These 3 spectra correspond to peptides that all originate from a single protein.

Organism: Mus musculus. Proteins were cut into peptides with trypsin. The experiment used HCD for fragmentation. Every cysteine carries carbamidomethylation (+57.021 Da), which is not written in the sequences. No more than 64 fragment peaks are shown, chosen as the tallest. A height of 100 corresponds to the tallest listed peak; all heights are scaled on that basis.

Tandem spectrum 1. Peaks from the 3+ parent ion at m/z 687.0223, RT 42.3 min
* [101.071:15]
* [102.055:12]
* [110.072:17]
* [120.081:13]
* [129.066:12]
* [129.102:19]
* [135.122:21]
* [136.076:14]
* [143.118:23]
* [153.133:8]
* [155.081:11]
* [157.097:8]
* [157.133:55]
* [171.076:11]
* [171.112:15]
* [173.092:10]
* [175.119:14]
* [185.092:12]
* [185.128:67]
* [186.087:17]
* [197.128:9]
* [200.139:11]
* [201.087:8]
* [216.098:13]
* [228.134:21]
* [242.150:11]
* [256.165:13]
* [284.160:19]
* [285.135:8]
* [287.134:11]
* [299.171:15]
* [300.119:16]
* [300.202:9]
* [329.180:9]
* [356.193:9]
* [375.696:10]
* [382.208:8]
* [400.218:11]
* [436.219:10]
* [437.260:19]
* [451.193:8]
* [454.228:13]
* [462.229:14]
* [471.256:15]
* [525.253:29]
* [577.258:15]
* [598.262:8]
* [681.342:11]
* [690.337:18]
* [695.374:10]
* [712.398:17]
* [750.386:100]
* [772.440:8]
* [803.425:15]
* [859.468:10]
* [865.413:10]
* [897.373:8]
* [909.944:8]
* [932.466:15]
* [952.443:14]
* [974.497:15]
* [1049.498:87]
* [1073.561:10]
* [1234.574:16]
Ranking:
- IAATNLAGIGQPSDPSEHFK[Label:13C(6)] (confidence 0.99)
Marked peaks: y1 +K[Label:13C(6)] 153.133, y2 +F 300.202, y3 +H 437.260, y6 +PSE 750.386, y6²⁺ 375.696, y7 +D 865.413, y8 +S 952.443, y9 +P 1049.498, y9²⁺ 525.253, y11 +GQ 1234.574, b2 +IA 185.128, b3 +A 256.165, b5 +TN 471.256, b8 +LAG 712.398, y1-H2O 135.122, b5-NH3 454.228, b8-NH3 695.374, a2 157.133, precursor-NH3³⁺ 681.342, int(AG) 129.066, int(GI-CO) 143.118, int(AT-H2O) 155.081, int(PS-CO) 157.097, int(GI) 171.112, int(AT) 173.092, int(PS) 185.092, int(GQ) 186.087, int(NL-CO) 200.139, int(TN) 216.098, int(NL) 228.134, int(LAG) 242.150, int(HF) 285.135, int(ATN) 287.134, int(NLA) 299.171, int(PSD) 300.119, int(TNL) 329.180, int(NLAG) 356.193, int(ATNL) 400.218, int(PSEH) 451.193, int(PSEHF) 598.262, immonium Q 101.071, immonium E 102.055, immonium H 110.072, immonium F 120.081

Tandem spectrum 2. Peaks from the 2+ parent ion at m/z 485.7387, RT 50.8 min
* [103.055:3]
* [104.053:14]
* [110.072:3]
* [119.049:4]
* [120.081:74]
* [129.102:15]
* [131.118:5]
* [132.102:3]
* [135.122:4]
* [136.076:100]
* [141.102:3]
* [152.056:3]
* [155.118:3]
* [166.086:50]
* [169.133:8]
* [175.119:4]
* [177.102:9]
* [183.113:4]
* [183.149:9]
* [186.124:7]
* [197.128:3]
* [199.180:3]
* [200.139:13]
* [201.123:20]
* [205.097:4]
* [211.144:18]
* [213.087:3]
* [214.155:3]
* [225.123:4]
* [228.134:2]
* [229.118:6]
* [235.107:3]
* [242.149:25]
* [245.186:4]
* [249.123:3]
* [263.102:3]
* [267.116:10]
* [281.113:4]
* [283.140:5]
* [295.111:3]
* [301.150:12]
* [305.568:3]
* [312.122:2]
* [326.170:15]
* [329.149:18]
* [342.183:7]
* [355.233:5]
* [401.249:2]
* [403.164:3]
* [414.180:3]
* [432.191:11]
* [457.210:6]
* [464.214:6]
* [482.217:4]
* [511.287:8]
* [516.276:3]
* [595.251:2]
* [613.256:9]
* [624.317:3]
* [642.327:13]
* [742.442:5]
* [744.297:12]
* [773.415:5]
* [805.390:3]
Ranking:
- GKDPLMYF (confidence 0.95)
Marked peaks: y1 +F 166.086, y2 +Y 329.149, b2 +GK 186.124, b3 +D 301.150, b5 +PL 511.287, b6 +M 642.327, b7 +Y 805.390, b3-H2O 283.140, b6-H2O 624.317, int(PL-CO) 183.149, int(PL) 211.144, int(DP) 213.087, int(MY-CO) 267.116, int(MY) 295.111, int(DPL) 326.170, int(PLM) 342.183, int(DPLM) 457.210, immonium M 104.053, immonium F 120.081, immonium Y 136.076

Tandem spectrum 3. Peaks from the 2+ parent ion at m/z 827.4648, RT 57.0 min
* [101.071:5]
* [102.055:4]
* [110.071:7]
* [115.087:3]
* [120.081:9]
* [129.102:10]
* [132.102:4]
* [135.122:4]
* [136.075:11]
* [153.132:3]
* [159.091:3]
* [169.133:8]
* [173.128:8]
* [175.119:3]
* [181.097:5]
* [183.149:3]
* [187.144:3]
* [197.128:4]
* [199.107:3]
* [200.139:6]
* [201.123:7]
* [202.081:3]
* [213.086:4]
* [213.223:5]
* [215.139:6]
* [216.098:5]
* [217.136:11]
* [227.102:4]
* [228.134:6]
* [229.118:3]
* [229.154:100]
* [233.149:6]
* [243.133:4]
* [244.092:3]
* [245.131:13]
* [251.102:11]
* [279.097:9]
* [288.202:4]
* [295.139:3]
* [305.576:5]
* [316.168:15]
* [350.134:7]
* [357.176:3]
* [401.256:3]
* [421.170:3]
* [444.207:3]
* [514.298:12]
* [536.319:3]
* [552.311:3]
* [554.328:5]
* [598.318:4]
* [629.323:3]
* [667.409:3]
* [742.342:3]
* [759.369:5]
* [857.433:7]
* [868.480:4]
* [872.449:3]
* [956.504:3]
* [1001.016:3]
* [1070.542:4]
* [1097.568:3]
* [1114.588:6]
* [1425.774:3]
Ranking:
- LMALSNEIKNPTIPL (confidence 0.99)
Marked peaks: y1 +L 132.102, y2 +P 229.154, b2 +LM 245.131, b3 +A 316.168, b7 759.369, b8 +I 872.449, b10 +KN 1114.588, b13 +PTI 1425.774, b7-NH3 742.342, b10-NH3 1097.568, a2 217.136, int(NEI) 357.176, int(LSNE) 444.207, immonium E 102.055

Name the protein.
Myomesin 2 (Myom2, Q14BI5).

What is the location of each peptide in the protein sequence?
GKDPLMYF (538-545), IAATNLAGIGQPSDPSEHFK (785-804), LMALSNEIKNPTIPL (1004-1018).

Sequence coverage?
Coverage: 43 of 1463 residues, 3%.